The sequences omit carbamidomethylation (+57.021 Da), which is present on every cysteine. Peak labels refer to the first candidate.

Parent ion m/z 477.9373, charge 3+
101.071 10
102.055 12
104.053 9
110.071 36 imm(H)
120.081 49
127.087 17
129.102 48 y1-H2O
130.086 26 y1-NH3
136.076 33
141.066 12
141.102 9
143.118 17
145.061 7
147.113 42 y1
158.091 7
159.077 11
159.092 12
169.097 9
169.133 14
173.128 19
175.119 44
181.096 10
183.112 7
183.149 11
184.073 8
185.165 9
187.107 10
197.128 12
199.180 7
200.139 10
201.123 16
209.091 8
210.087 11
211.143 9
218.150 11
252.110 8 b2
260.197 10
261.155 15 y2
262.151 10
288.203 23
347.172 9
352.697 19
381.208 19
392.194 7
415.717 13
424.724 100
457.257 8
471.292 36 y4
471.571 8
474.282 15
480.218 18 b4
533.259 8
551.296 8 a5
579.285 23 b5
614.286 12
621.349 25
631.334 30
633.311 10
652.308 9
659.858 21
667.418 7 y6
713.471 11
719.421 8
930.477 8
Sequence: HNLDVVSPVPINK [confident]
Formula: C64H106N18O19
Precursor error: +1.3 ppm
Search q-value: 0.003
Measured neutral mass: 1430.790 Da
Stretches of unproven order: H1-N2, L3-D4, V6-S7, P8-V9, P10-I11

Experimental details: Sample species: Mus musculus. The enzyme used for digestion was trypsin. The spectra come from Q Exactive Plus, and fragmentation was by HCD.